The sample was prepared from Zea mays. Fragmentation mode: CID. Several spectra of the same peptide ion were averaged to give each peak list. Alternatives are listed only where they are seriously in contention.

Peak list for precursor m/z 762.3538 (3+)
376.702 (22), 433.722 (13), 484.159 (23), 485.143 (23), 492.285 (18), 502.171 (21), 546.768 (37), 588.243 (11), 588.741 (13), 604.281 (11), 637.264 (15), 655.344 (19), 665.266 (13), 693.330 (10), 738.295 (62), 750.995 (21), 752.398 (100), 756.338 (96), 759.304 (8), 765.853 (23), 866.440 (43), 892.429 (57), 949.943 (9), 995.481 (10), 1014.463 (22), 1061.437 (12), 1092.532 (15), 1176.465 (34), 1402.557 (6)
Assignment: QEEDPRPPEDPENPYGFLR [99%]
Molecular formula: C100H145N27O35
Calculated monoisotopic mass: 2284.0396 Da
Bonds covered: 11 of 18
Residues whose order the peaks leave open: Q1-E2, P5-R6, P7-E9, G16-R19
What each peak is: 492.29 = y4, 655.34 = y5, 752.40 = y6, 376.70 = y6^2+, 866.44 = y7, 433.72 = y7^2+, 995.48 = y8, 1092.53 = y9, 546.77 = y9^2+, 604.28 = y10^2+, 765.85 = y13^2+, 892.43 = y15^2+, 949.94 = y16^2+, 1014.46 = y17^2+, 502.17 = b4, 484.16 = b4-18, 485.14 = b4-17, 738.30 = b6-17, 1061.44 = b9-17, 1176.47 = b10-17, 588.24 = b10-18^2+, 588.74 = b10-17^2+, 637.26 = b11-17^2+, 1402.56 = b12-17, 756.34 = p-18^3+, 665.27 = internal-PPEDPE